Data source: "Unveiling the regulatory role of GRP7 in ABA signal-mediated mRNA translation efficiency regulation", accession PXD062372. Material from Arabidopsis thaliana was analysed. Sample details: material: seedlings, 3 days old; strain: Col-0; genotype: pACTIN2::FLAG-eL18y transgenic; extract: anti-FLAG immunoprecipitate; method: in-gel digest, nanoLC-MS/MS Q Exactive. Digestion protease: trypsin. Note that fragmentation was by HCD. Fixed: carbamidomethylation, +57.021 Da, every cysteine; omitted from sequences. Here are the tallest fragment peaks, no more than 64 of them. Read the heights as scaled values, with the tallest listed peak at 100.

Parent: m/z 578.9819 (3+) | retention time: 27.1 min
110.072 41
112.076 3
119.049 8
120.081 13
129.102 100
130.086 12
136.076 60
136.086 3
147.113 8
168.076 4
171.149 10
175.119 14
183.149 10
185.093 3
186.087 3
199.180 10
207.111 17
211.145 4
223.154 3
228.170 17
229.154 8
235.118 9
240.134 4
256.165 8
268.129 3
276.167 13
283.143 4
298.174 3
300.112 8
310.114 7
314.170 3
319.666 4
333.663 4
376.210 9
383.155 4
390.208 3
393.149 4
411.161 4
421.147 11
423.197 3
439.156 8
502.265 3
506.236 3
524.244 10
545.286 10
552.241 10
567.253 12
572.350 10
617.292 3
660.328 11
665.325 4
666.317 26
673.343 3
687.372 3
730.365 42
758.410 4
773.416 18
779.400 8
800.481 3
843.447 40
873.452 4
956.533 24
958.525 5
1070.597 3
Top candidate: VKEGDHIIIGQCRPL - 50% / VKEGDHLIIGQCRPL - 50%
Ions assigned under the best match: [(730.37, "y6"), (110.07, "immonium H"), (843.45, "y7"), (666.32, "b6"), (956.53, "y8"), (228.17, "b2"), (545.29, "y4"), (439.16, "internal EGDH"), (779.40, "b7"), (229.15, "y2"), (310.11, "internal GDH"), (333.66, "b6++"), (211.15, "b2-NH3"), (390.21, "b7++"), (423.20, "internal GDHI"), (673.34, "y5")]